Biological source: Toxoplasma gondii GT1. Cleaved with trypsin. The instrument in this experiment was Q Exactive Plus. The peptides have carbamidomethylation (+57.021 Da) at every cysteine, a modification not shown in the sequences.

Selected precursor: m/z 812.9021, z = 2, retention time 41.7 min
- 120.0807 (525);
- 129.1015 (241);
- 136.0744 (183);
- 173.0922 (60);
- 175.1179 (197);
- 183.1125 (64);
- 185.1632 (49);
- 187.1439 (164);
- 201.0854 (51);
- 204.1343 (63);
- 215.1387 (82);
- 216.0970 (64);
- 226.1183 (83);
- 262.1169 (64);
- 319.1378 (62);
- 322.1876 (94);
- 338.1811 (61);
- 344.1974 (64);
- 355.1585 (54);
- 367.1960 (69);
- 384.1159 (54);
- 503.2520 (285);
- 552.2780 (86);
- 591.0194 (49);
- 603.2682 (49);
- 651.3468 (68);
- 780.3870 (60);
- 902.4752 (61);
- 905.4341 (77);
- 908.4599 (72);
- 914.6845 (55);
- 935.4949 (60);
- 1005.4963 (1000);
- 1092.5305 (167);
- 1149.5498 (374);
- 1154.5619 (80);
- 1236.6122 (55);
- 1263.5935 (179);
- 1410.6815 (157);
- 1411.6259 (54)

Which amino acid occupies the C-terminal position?
R (arginine).

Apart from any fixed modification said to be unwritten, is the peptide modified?
No reportable modification.

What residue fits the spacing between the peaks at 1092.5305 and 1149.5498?
The separation is 57.0193, consistent with glycine (G) at residue mass 57.0215.

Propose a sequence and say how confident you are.
- LTFNGSPQEVTEFR | 0.99

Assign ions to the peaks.
- 120.0807: immonium F
- 175.1179: y1
- 187.1439: a2
- 215.1387: b2
- 226.1183: PQ internal
- 262.1169: FN internal
- 319.1378: FNG internal
- 322.1876: y2
- 344.1974: b3-H2O
- 355.1585: PQE internal
- 503.2520: y8++
- 552.2780: y4
- 603.2682: b6-NH3
- 651.3468: y5
- 780.3870: y6
- 1005.4963: y8
- 1092.5305: y9
- 1149.5498: y10
- 1263.5935: y11

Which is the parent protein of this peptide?
Cof family hydrolase subfamily protein (TGGT1_243910, S7UEQ4), residues 244 to 257.